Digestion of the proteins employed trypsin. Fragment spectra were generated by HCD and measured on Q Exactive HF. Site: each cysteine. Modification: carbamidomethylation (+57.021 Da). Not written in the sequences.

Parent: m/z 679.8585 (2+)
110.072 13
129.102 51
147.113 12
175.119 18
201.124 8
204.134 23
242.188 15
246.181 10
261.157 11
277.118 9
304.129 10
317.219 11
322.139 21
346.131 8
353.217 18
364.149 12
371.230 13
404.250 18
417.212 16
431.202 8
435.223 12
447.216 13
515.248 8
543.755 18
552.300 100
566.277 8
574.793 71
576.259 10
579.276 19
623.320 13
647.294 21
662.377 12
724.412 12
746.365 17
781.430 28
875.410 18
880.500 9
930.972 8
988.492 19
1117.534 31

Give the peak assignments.
y1-H2O: 129.102
y1: 147.113
y2: 204.134
b2: 242.188
y3: 261.157
b3-H2O: 353.217
b3: 371.230
y5: 447.216
y6: 576.259
y12++: 623.320
y7: 647.294
y8: 746.365
y9: 875.410
y10: 988.492
y11: 1117.534

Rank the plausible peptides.
LKELEVAEGEGGK
Estimated confidence: confident, 99%

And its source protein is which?
Hsp90 co-chaperone Cdc37 (CDC37, Q5EAC6), residues 68 to 80.